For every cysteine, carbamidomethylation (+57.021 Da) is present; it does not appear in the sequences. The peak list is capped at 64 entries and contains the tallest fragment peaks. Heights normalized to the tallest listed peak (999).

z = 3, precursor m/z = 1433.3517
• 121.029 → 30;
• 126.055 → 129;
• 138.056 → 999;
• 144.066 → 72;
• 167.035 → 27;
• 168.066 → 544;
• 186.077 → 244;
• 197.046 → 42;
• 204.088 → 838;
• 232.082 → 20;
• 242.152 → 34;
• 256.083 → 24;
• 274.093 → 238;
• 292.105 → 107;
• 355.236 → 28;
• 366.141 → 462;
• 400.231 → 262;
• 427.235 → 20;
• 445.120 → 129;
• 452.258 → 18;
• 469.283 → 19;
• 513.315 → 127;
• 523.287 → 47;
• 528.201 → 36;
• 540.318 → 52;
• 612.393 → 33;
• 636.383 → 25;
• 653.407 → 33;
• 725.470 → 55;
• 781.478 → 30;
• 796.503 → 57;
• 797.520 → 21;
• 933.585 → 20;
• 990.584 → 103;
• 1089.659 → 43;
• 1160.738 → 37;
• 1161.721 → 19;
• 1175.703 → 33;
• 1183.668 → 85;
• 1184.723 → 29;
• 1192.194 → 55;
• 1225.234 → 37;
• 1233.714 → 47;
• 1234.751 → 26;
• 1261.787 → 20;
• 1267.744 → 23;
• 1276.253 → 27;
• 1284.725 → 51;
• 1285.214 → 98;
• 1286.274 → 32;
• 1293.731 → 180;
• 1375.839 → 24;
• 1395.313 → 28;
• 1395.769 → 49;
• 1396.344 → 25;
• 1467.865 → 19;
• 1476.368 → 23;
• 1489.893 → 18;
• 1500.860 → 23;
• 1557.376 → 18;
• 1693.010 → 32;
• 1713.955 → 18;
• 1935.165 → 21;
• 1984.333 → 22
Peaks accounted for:
- y4, 400.231
- y5, 513.315
- y6, 612.393
- y7, 725.470
- y8, 796.503
- y10, 990.584
- y11, 1089.659
- b2, 242.152
- b3, 355.236
- b4, 469.283
- b5, 540.318
- b6, 653.407
- y17-NH3, 1713.955
- b4-NH3, 452.258
- b5-NH3, 523.287
- b6-NH3, 636.383
- ox HexNAc fragment, 138.056
- ox HexNAc fragment, 144.066
- ox HexNAc-2H2O, 168.066
- ox HexNAc-H2O, 186.077
- ox HexNAc, 204.088
- ox NeuAc-H2O, 274.093
- ox NeuAc, 292.105
- ox HexHexNAc, 366.141
- ox Hex2HexNAc, 528.201
- Y0^2+, 1192.194
- Y1^2+, 1293.731
- int. NALQ, 427.235
Interpretation: QLINALQIN[Glycan:HexNAc4Hex5NeuAc1]NTAVGHALVLPAGR selected as M+1 (fairly high, 90%)
Formula: C178H298N38O83 | Calculated mass: 4296.0266 Da | Intensity explained: 78% | Bond coverage: 12 of 22 | Taxon: Homo sapiens | Neutral mass: 4297.033 Da (M+1 peak)

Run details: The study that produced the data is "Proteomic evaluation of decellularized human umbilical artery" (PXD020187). Sample: Homo sapiens. Sample details: material: umbilical artery; treatment: native (not decellularized). The peptides result from digestion with trypsin. The peptide ions were fragmented by HCD; the mass spectrometer was LTQ.